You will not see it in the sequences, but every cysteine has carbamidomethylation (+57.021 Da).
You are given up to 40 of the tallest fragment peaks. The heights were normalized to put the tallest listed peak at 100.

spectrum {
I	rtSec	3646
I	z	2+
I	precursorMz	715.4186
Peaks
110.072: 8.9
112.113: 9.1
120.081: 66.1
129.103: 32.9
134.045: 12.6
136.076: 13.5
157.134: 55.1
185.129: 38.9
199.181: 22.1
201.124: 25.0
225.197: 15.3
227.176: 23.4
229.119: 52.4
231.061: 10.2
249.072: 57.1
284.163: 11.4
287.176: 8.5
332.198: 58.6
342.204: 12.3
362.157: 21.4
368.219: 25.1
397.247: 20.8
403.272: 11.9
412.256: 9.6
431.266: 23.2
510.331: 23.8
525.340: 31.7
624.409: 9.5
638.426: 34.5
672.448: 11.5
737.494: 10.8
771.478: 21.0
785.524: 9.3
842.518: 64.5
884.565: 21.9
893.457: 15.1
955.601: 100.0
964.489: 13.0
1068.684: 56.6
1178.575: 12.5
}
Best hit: ALFVKPSVLLLDD [0.99]
Explained intensity: 72%; Bond coverage: 8 of 12; Protein: ABC transporter domain-containing protein (FUG_LOCUS511844, A0A4E9EJE0); Peptide ends: one end was not made by the enzyme
Interpreted peaks:
* 120.081 = immonium F
* 134.045 = y(1)
* 157.134 = a(2)
* 185.129 = b(2)
* 199.181 = LL-CO internal
* 201.124 = LD-CO internal
* 227.176 = LL internal
* 229.119 = LD internal
* 231.061 = y(2)-H2O
* 249.072 = y(2)
* 284.163 = PSV internal
* 332.198 = b(3)
* 342.204 = LLD internal
* 362.157 = y(3)
* 397.247 = PSVL internal
* 403.272 = a(4)
* 412.256 = VKPS internal
* 431.266 = b(4)
* 510.331 = PSVLL internal
* 842.518 = b(8)
* 955.601 = b(9)
* 1068.684 = b(10)

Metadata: Sample species: Fusarium graminearum. Recorded for this sample: extract: stress granule-enriched fraction. Digested with trypsin. The mass spectrometer used for acquisition was Q Exactive.